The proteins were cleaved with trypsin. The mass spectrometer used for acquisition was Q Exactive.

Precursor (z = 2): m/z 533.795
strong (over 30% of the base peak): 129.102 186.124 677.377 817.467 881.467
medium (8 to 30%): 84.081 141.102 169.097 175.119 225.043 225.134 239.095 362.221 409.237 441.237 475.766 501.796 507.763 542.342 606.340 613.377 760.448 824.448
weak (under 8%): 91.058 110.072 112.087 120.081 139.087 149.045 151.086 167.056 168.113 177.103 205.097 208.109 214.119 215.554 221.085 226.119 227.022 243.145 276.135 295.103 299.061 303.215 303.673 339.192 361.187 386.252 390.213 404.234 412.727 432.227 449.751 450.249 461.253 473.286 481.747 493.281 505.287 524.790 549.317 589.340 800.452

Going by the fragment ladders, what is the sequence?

The precursor is at m/z 533.795, its charge is 2+, and its neutral mass is 1065.575 Da.

y series | from C-terminus | start H2O + H+ (19.018):
y1 175.119: +156.101 = R
y2 303.215: +128.096 = K
y3 450.249: +147.034 = M(+15.99)
y4 549.317: +99.068 = V
y5 606.340: +57.023 = G
y6 677.377: +71.037 = A
y7 824.448: +147.071 = F
y8 881.467: +57.019 = G
The last y ion falls 185.12 short of MH+, which corresponds to tentatively G + K, order unknown

In the b series, reading runs from the N-terminus and begins at a proton (1.007):
b2 186.124: +185.117 = tentatively G + K, order unknown
b3 243.145: +57.021 = G
b4 390.213: +147.068 = F
b5 461.253: +71.040 = A

Sequence with mass gaps: (185.117 Da)GFAGVM(ox)KR.

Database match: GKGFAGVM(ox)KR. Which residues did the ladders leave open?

GK weighs 185.116, for the gap of 185.117.
Its calculated mass is 1065.575 Da, and the precursor gives 1065.575.

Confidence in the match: almost certain
Assignments:
84.081	K-NH3 immonium
112.087	R-NH3 immonium
120.081	F immonium
168.113	b_2-H2O
169.097	b_2-NH3
175.119	y_1
186.124	b_2
225.134	b_3-H2O
226.119	b_3-NH3
243.145	b_3
276.135	internal GFA
303.215	y_2
303.673	y_5^2
339.192	y_6^2
362.221	a_4
386.252	y_3-CH4SO
390.213	b_4
409.237	y_8-CH4SO^2
412.727	y_7^2
432.227	internal GVM(ox)K
441.237	y_8^2
450.249	y_3
461.253	b_5
473.286	y_9-CH4SO^2
501.796	parent-CH4SO^2
505.287	y_9^2
524.790	parent-H2O^2
542.342	y_5-CH4SO
549.317	y_4
606.340	y_5
613.377	y_6-CH4SO
677.377	y_6
760.448	y_7-CH4SO
817.467	y_8-CH4SO
824.448	y_7
881.467	y_8